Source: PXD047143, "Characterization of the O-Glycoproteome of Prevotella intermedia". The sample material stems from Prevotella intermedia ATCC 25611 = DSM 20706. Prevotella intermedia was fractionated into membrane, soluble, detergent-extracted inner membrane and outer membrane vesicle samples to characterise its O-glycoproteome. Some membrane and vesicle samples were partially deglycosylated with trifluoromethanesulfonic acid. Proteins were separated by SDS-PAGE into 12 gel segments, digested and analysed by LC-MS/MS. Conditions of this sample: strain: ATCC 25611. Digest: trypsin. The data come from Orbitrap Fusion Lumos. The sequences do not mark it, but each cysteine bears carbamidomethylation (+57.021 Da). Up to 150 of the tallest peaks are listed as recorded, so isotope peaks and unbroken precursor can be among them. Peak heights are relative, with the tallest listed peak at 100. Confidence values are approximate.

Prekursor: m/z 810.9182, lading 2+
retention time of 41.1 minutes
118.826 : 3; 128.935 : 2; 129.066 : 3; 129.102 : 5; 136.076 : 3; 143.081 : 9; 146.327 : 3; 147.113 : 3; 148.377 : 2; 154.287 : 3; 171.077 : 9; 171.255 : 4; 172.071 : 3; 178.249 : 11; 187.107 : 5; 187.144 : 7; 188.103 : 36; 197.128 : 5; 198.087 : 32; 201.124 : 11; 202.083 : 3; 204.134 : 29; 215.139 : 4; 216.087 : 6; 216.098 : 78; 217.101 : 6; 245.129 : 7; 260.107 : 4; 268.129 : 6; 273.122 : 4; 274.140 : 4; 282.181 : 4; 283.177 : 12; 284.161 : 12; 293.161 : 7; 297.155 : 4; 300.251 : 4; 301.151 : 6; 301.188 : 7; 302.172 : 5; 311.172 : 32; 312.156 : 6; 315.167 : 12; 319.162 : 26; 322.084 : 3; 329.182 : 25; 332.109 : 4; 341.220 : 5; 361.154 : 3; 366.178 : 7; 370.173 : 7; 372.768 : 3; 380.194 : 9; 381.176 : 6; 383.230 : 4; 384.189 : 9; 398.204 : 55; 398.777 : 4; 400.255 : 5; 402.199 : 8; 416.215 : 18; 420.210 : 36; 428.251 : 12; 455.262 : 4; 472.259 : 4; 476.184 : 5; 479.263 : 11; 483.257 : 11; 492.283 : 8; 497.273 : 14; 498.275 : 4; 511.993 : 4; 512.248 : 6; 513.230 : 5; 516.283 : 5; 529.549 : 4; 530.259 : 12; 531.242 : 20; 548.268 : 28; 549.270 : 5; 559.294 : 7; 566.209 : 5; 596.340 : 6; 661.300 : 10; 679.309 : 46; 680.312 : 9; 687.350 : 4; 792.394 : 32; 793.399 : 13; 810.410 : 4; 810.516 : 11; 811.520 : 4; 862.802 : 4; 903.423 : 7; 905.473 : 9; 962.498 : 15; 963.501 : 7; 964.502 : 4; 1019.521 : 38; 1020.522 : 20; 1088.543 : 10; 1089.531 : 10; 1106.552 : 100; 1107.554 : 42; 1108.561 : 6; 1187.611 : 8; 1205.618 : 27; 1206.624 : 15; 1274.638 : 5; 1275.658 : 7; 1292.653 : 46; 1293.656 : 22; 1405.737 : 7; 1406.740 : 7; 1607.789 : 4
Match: NTLSVSGGLLMQTN(+0.98)GK - firm, 99%
Modified residues: deamidation on N14; Elemental formula: C67H117N19O25S; Mass error: +1.8 ppm; Cleavages seen: 14 of 15; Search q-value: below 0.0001; Measured neutral mass: 1619.822 Da; Residues the ladder does not order: N1-T2
What each peak is:
y11	1106.55
b2	216.10
b4-H2O	398.20
y6	679.31
y13	1292.65
y11+i	1107.55
y10	1019.52
y4	420.21
a2	188.10
b3-H2O	311.17
b2-H2O	198.09
y7	792.39
y2	204.13
y5	548.27
y12	1205.62
y3	319.16
b3	329.18
y13+i	1293.66
y10+i	1020.52
y5-NH3	531.24
b4	416.22
y9	962.50
y12+i	1206.62
b5-H2O	497.27
y7+i	793.40
internal SGGL	315.17
y5-H2O	530.26
internal TLS-H2O	284.16
internal LS	201.12
y11-H2O	1088.54
y11-NH3	1089.53
y6-H2O	661.30
y6+i	680.31
y8	905.47
y12-H2O	1187.61
y4-H2O	402.20
internal TL-CO	187.14
y14+i	1406.74
y9+i	963.50
a3	301.19
y14	1405.74
b2+i	217.10
y3-H2O	301.15
b3-NH3	312.16
y11+2i	1108.56
y1-H2O	129.10
internal TLS	302.17
y2-NH3	187.11
y5+i	549.27
internal MQTN(+0.98)	476.18
internal GGLL	341.22
y13-H2O	1274.64
internal TL-H2O	197.13
internal MQ	260.11
internal SVS	274.14
internal TL	215.14
b5-H2O+i	498.28
y9+2i	964.50
internal SGG	202.08
internal MQT	361.15
y1	147.11